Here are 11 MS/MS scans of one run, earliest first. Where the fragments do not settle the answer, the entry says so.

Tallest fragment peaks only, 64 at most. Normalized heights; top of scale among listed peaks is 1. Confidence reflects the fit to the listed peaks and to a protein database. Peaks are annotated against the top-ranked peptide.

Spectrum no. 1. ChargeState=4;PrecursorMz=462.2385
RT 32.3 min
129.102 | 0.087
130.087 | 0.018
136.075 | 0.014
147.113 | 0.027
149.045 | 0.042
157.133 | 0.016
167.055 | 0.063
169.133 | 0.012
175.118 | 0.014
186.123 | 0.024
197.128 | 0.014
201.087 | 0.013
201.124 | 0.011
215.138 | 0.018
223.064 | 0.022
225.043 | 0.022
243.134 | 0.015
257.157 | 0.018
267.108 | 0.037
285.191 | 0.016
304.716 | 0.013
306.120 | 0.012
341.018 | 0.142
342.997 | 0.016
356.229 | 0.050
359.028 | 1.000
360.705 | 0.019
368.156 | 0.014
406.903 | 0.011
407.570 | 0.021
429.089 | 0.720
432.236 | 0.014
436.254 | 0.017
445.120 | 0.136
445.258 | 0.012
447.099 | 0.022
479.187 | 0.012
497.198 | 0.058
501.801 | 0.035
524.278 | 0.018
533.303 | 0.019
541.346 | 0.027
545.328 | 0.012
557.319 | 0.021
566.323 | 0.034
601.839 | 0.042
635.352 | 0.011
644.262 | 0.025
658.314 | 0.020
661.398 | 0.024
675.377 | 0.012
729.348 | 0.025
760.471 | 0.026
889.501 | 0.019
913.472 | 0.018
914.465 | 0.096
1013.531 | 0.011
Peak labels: 129.102 = y1-18, 497.198 = b4, 601.839 = y10^2, 267.108 = b2, 501.801 = y8^2, 566.323 = y9^2, 147.113 = y1, 760.471 = y6, 644.262 = b5, 661.398 = y5, 557.319 = y9-18^2, 533.303 = y4, 889.501 = y7, 130.087 = y1-17, 436.254 = y7-18^2, 368.156 = b3, 479.187 = b4-18, 675.377 = y11^2, 445.258 = y7^2
What it could be:
#1 HETEFAELEVKTREK, 90%
Modifications: none | Elemental formula: C80H128N22O28 | Monoisotopic mass: 1844.9268 Da | Explained intensity: 16% | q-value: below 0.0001 | Residues the ladder does not order: H1-E2, T12-E14

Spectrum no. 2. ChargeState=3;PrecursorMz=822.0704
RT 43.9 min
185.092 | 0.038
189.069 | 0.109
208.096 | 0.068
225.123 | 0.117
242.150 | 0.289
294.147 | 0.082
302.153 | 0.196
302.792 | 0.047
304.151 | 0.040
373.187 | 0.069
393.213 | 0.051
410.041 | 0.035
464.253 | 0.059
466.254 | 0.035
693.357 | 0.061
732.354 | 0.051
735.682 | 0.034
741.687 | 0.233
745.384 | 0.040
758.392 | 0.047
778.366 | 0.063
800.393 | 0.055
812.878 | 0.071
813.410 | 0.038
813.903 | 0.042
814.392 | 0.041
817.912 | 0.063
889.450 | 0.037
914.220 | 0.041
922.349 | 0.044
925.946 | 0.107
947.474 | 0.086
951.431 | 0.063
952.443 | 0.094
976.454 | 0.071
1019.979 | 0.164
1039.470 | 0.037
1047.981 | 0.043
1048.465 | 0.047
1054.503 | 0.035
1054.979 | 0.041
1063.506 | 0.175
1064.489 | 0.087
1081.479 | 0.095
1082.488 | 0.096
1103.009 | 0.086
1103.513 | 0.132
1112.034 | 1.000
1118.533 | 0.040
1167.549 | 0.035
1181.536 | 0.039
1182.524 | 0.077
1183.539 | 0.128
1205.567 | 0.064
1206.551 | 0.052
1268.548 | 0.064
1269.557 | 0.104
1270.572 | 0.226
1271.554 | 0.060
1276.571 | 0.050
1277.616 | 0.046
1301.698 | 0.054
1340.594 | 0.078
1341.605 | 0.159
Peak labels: 1112.034 = y20^2, 242.150 = b2, 741.687 = y20^3, 1063.506 = y19^2, 1019.979 = y18^2, 1103.513 = y20-17^2, 225.123 = b2-17, 925.946 = y16^2, 947.474 = y8, 1103.009 = y20-18^2, 976.454 = y17^2, 817.912 = y14^2, 1301.698 = y11, 732.354 = y6, 1048.465 = b10, 1054.979 = y19-17^2, 185.092 = internal PS, 1054.503 = y19-18^2, 1167.549 = y21-17^2
What it could be:
#1 LQPSSTSESMDQLLSKNREGEK, 90%
Modifications: none | Elemental formula: C100H170N30O40S | Monoisotopic mass: 2463.1911 Da | Explained intensity: 48% | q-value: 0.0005 | Residues the ladder does not order: L1-Q2, S7-E8, S9-M10, Q12-L14, S15-K16, N17-K22
Likely interfering peptide: MGIASTEEETQAVM(ox)K, 2+, precursor 820.88. Ions: 189.069 = b2, 294.147 = y2, 302.153 = b3, 373.187 = b4, 393.213 = y3, 464.253 = y4, 693.357 = y6, 1181.536 = y10

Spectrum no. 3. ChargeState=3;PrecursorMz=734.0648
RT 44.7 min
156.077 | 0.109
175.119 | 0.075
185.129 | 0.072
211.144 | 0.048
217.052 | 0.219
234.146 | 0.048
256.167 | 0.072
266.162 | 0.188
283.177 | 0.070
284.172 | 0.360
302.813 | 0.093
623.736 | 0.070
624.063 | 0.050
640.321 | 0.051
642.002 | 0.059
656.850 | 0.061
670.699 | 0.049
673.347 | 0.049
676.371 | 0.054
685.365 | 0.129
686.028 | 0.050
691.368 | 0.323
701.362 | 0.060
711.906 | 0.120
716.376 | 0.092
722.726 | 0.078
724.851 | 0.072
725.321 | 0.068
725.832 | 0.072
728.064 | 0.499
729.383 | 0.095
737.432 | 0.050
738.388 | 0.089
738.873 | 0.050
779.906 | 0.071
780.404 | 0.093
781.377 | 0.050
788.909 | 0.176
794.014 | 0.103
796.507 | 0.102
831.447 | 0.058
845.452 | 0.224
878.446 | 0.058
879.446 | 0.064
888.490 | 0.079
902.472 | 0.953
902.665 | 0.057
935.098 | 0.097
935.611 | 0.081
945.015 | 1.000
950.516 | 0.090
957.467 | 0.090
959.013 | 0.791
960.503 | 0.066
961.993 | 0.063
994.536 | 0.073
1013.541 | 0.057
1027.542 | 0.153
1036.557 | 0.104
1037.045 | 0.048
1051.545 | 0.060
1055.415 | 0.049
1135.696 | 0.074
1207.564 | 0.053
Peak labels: 902.472 = b16^2, 959.013 = b17^2, 728.064 = parent-18^3, 284.172 = y2, 845.452 = b15^2, 266.162 = y2-18, 788.909 = b14^2, 1027.542 = b10, 729.383 = b13-18^2, 780.404 = b14-17^2, 950.516 = y16^2, 738.388 = b13^2, 888.490 = y7, 185.129 = internal AI, 779.906 = b14-18^2, 656.850 = b12^2
What it could be:
#1 GRSAINEVVTREYTINIHK, 90%
Modifications: none | Elemental formula: C95H158N30O30 | Monoisotopic mass: 2199.1760 Da | Explained intensity: 46% | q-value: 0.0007 | Residues the ladder does not order: G1-S3, A4-T10, R11-E12, H18-K19

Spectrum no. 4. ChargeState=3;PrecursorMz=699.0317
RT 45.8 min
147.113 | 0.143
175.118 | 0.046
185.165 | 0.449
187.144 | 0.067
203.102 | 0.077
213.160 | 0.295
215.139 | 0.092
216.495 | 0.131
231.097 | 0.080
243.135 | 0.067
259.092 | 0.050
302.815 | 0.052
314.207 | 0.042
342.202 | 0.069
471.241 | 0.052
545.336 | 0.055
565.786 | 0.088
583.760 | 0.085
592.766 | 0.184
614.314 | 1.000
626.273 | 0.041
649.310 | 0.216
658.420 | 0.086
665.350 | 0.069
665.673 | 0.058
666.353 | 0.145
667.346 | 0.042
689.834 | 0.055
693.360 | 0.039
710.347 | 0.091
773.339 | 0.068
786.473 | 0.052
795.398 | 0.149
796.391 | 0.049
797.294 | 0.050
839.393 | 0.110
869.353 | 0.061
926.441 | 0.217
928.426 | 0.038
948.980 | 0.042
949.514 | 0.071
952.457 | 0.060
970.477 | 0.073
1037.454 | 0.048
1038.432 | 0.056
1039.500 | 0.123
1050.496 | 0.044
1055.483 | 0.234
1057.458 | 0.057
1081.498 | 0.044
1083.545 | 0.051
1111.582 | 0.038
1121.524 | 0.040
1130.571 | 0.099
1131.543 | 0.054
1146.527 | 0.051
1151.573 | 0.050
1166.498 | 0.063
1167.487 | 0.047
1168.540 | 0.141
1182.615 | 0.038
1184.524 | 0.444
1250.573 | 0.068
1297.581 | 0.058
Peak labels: 147.113 = y1, 658.420 = y5, 665.350 = y11-18^2, 545.336 = y4, 786.473 = y6, 1146.527 = b10, 1151.573 = y9, 948.980 = y15^2, 693.360 = parent-17^3
What it could be:
#1 TPTYREPVSDYQILREK, 90%
Modifications: none | Elemental formula: C93H147N25O30 | Monoisotopic mass: 2094.0746 Da | Explained intensity: 9% | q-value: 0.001 | Residues the ladder does not order: T1-P2, T3-V8, S9-D10, L14-E16

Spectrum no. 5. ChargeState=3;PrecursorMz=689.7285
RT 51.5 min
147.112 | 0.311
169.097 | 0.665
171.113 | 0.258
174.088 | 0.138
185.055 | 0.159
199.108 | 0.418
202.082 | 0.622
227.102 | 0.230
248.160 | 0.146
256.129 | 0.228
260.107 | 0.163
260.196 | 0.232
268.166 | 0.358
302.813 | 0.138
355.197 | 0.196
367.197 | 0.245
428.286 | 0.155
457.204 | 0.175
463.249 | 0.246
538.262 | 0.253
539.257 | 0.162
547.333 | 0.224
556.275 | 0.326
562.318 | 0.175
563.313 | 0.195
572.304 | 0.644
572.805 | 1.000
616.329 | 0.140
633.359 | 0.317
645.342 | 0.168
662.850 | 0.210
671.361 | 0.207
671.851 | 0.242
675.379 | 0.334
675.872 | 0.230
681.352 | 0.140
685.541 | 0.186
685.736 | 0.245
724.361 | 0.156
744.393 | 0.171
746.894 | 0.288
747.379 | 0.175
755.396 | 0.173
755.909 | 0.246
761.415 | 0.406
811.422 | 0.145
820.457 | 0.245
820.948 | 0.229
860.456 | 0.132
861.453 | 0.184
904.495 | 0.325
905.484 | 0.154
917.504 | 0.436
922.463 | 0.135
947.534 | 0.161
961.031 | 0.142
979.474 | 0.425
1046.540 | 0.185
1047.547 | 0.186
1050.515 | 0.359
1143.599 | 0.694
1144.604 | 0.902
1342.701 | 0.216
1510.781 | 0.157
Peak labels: 761.415 = b15-17^2, 904.495 = b18^2, 147.112 = y1, 260.196 = y2, 547.333 = y11^2, 428.286 = y4, 961.031 = b19^2, 860.456 = b17-17^2
What it could be:
#1 RRSPAAFTSPPIGTVTPALK, 60%
Likely interfering peptide: NSSPAVPAPTPEGVQAVNTTK, 3+, precursor 689.02. Ions: 202.082 = b2, 248.160 = y2, 457.204 = b5, 463.249 = y4, 556.275 = b6, 562.318 = y5, 633.359 = y6, 724.361 = b8, 917.504 = y9, 922.463 = b10, 1046.540 = y10, 1143.599 = y11

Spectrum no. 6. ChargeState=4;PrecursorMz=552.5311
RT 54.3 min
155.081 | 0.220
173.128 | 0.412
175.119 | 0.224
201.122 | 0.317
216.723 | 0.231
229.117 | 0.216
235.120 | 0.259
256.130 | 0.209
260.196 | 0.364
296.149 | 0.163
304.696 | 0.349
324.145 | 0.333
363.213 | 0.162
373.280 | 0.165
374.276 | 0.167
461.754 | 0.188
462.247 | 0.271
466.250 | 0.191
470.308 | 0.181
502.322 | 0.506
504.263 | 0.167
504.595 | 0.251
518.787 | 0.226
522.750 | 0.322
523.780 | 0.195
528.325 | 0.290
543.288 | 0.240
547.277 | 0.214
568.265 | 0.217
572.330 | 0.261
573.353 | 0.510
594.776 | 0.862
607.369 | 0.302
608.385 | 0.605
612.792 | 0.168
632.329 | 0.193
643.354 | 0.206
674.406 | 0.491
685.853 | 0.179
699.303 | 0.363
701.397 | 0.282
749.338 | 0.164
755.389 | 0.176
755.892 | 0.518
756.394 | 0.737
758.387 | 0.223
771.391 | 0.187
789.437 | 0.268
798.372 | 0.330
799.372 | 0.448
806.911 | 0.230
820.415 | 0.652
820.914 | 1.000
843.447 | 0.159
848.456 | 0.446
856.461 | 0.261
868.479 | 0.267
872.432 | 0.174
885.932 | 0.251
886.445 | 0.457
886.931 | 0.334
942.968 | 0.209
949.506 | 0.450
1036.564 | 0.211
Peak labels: 573.353 = y5, 502.322 = y4, 674.406 = y6, 260.196 = y2, 789.437 = y7, 868.479 = y8-18, 771.391 = b8, 612.792 = b12^2, 373.280 = y3
What it could be:
#1 GSTSPDLLMHQGPPDTAEIIK, 90%
Modifications: none | Elemental formula: C95H155N25O33S | Monoisotopic mass: 2206.0940 Da | Explained intensity: 15% | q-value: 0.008 | Residues the ladder does not order: G1-L8, M9-G12, I20-K21

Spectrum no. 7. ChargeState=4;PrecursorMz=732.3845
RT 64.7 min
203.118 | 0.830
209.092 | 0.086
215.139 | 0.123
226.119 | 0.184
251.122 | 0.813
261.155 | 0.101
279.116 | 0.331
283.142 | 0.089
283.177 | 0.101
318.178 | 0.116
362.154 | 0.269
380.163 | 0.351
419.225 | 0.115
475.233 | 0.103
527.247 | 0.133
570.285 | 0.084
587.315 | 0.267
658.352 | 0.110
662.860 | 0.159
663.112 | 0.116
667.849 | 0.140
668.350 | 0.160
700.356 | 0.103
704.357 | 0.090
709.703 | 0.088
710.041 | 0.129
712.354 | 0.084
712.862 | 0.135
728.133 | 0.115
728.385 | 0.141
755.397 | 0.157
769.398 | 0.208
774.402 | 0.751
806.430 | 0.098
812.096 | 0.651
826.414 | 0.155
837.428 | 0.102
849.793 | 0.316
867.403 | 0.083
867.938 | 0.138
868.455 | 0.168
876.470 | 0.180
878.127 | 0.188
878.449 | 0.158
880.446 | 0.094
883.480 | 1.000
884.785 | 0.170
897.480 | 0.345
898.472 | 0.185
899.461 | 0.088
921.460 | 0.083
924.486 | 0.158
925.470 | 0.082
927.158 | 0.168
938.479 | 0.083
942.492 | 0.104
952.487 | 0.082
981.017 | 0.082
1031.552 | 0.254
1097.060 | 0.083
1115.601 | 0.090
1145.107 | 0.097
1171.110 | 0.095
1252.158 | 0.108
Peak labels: 883.480 = y25^3, 251.122 = a2, 774.402 = y22^3, 812.096 = y23^3, 380.163 = b3, 897.480 = y10, 279.116 = b2, 849.793 = y24^3, 362.154 = b3-18, 587.315 = y6, 927.158 = y26^3, 662.860 = y25^4, 755.397 = y21^3, 728.385 = parent-17^4+i, 710.041 = b18^3+i, 215.139 = internal TL, 663.112 = y25^4+i, 318.178 = y3, 728.133 = parent-17^4, 419.225 = y4, 658.352 = y7, 942.492 = y18^2, 475.233 = b4-18, 837.428 = y16^2, 261.155 = y2, 880.446 = y10-17, 709.703 = b18^3, 570.285 = y6-17
What it could be:
#1 FMTLLGHSRPIWYVGRDPAAAPATGNK, 99%
Modifications: none | Elemental formula: C133H204N38O35S | Monoisotopic mass: 2925.5072 Da | Explained intensity: 58% | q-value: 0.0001 | Residues the ladder does not order: H7-R9, P10-I11, W12-D17, P22-A23, N26-K27

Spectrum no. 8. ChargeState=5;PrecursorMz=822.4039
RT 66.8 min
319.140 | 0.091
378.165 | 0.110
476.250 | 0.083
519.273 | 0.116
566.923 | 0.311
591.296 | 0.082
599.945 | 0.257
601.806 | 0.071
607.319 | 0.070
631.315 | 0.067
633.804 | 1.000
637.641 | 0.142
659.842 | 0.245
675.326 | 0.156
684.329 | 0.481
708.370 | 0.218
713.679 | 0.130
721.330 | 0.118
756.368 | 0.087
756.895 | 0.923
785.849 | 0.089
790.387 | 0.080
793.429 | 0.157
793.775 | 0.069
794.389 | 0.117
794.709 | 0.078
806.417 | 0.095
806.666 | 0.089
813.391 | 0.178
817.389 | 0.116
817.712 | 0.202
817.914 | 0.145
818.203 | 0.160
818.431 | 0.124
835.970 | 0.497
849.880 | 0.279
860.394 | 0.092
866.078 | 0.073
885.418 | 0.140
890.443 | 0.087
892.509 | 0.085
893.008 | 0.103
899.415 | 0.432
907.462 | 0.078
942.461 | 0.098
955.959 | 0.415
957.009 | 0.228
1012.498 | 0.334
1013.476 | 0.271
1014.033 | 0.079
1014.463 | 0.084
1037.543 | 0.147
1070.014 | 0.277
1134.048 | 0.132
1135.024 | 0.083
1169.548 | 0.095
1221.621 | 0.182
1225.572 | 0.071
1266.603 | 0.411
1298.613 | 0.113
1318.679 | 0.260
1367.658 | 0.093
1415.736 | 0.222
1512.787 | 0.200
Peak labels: 756.895 = y14^2, 899.415 = b15^2, 955.959 = b16^2, 1012.498 = b17^2, 566.923 = b14^3, 849.880 = b14^2, 1070.014 = b18^2, 1318.679 = y12, 599.945 = b15^3, 659.842 = y12^2, 1415.736 = y13, 708.370 = y13^2, 1512.787 = y14, 1221.621 = y11, 793.429 = y7, 1037.543 = y9, 637.641 = b16^3, 1134.048 = b19^2, 713.679 = b18^3, 721.330 = b12^2, 519.273 = y9^2, 1298.613 = b22^2, 785.849 = b13^2, 756.368 = b19^3, 476.250 = internal PPPPS, 866.078 = b22^3, 1225.572 = b21-18^2, 607.319 = y5
What it could be:
#1 DRGGNQYLRHEDEQVLLDQNSQPPPPSPFSVQAFNK, 90%
Modifications: none | Elemental formula: C179H271N53O59 | Monoisotopic mass: 4106.9835 Da | Explained intensity: 50% | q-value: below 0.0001 | Residues the ladder does not order: D1-D12, N20-Q22, P26-S27, P28-F29, S30-V31, Q32-K36
Likely interfering peptide: FETPGVM(ox)QFSVEEK, 2+, precursor 822.38. Ions: 378.165 = b3, 591.296 = y5, 1169.548 = y10, 1266.603 = y11, 1367.658 = y12

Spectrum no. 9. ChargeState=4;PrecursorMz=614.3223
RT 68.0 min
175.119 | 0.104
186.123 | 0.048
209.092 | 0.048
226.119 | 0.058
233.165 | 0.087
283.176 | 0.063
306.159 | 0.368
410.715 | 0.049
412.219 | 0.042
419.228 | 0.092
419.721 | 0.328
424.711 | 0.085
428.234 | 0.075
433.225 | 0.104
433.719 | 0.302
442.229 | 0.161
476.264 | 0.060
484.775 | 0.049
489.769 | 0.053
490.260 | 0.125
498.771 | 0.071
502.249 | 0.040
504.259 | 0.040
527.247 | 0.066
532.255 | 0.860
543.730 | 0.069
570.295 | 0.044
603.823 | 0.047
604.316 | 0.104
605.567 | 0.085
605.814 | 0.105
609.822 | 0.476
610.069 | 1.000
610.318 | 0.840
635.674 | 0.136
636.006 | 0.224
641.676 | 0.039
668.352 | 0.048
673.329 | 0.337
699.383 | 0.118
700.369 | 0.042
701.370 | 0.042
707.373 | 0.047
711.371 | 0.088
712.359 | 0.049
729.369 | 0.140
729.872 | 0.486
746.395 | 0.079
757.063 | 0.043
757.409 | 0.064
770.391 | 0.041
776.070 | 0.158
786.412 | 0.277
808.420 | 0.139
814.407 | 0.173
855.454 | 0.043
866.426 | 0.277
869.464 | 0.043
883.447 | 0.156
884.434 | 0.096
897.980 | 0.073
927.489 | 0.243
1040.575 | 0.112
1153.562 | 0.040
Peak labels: 610.069 = parent-17^4, 532.255 = y4, 610.318 = parent-17^4+i, 729.872 = y12^2, 609.822 = parent-18^4, 306.159 = y2, 673.329 = y11^2, 433.719 = b8-17^2, 866.426 = b8-17, 786.412 = y13^2, 442.229 = b8^2, 776.070 = y20^3, 883.447 = b8, 729.369 = b7-17, 490.260 = b9-17^2, 433.225 = b8-18^2, 604.316 = b11-17^2, 175.119 = y1, 746.395 = b7, 498.771 = b9^2, 489.769 = b9-18^2, 668.352 = b12-17^2, 603.823 = b11-18^2, 570.295 = y14^3, 757.063 = y19^3, 855.454 = a8, 700.369 = y17^3, 502.249 = y8^2, 641.676 = b17^3
What it could be:
#1 QGGLRFSHLLDQVSRIDPEMR, 99%
Modifications: none | Elemental formula: C105H172N34O32S | Monoisotopic mass: 2453.2598 Da | Explained intensity: 68% | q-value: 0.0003 | Residues the ladder does not order: G3-L4, R5-S7, D11-V13, S14-D17, P18-E19

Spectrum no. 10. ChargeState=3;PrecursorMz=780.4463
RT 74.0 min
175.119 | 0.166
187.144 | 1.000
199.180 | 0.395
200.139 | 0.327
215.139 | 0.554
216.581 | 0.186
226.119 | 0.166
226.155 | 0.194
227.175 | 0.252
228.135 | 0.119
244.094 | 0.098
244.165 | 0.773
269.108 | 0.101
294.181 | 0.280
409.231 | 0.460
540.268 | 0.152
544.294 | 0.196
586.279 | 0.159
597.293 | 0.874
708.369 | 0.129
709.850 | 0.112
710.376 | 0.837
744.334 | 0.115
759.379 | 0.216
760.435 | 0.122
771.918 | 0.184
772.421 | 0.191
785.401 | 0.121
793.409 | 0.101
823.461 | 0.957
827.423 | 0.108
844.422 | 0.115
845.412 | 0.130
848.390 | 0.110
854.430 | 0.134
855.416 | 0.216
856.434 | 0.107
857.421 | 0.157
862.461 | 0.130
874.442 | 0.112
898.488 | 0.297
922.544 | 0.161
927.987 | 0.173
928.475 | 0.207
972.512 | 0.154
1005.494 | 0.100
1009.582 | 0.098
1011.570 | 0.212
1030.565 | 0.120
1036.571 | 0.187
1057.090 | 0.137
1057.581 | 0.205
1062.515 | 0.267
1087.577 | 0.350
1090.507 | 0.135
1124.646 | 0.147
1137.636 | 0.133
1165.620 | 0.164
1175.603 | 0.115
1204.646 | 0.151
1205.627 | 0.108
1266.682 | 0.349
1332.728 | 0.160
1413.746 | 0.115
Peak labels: 244.165 = y2, 199.180 = a2, 1087.577 = y9, 898.488 = b8, 227.175 = b2, 1011.570 = b9, 544.294 = y9^2, 226.155 = y2-18, 586.279 = b5, 972.512 = y8-18, 1124.646 = b10, 1057.090 = y18^2, 862.461 = y7
What it could be:
#1 ILEDDLKAIIKPQYVDQIPK, 90%
Modifications: none | Elemental formula: C108H179N25O32 | Monoisotopic mass: 2338.3148 Da | Explained intensity: 22% | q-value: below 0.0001 | Residues the ladder does not order: E3-D5, L6-A8, P12-Q13, Y14-I18, P19-K20
Likely interfering peptide: TIIDKSSEMGIENVILGMPHR, 3+, precursor 780.74. Ions: 175.119 = y1, 215.139 = b2, 409.231 = y3, 540.268 = y4, 597.293 = y5, 710.376 = y6, 823.461 = y7, 1005.494 = b9, 1036.571 = y9, 1062.515 = b10, 1165.620 = y10, 1175.603 = b11

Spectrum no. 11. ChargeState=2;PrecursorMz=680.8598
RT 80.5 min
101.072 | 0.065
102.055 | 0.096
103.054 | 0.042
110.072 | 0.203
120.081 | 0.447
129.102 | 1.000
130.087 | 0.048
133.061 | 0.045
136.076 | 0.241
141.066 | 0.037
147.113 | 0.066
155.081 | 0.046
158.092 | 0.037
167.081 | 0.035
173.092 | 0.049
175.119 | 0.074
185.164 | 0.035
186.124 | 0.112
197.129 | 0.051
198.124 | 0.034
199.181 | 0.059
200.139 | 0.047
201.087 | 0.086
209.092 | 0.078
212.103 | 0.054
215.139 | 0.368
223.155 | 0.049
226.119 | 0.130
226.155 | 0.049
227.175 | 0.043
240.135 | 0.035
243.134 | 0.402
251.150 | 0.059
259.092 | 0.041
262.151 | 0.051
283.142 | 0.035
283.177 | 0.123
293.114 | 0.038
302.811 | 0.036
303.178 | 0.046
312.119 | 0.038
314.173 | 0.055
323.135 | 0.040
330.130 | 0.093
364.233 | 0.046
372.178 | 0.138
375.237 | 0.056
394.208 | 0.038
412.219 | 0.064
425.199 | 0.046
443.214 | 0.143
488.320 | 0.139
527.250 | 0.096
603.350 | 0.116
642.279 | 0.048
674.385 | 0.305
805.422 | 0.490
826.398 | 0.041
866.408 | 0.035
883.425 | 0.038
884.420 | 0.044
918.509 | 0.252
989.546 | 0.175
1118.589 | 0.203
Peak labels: 805.422 = y7, 243.134 = b2, 215.139 = a2, 674.385 = y6, 918.509 = y8, 1118.589 = y10, 989.546 = y9, 443.214 = b4, 488.320 = y4, 372.178 = b3, 603.350 = y5, 102.055 = imm E, 330.130 = internal EEA, 201.087 = internal EA, 175.119 = y1, 199.181 = internal IL-28, 375.237 = y3, 314.173 = internal EAL, 262.151 = y2, 173.092 = internal EA-28, 425.199 = b4-18, 227.175 = internal IL, 259.092 = internal EE, 394.208 = y7-18^2, 312.119 = internal EEA-18, 158.092 = y1-17
What it could be:
#1 LEEALMADILSR, 99%
Modifications: none | Elemental formula: C58H101N15O20S | Monoisotopic mass: 1359.7068 Da | Explained intensity: 49% | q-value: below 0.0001 | Residues the ladder does not order: L1-E2

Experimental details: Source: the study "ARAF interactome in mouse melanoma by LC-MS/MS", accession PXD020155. Species sampled: Mus musculus. The study asks which proteins bind ARAF in NRAS-mutated mouse melanoma cells. Endogenous ARAF was immunoprecipitated from ARAF-only cells (BRAF and CRAF double knockout, 5 replicates) and from control cells with shRNA knockdown of ARAF (4 replicates). The immune complexes were compared by label-free quantitative LC-MS/MS. Experimental condition: strain: NRAS-mutated mouse melanoma cells; material: cultured melanoma cells; medium: HAM F-12 with 10% fetal bovine serum; extract: anti-ARAF immunoprecipitation, on-bead tryptic digest. The proteins had been digested by trypsin. Mass spectrometer Q Exactive HF-X, fragmentation HCD.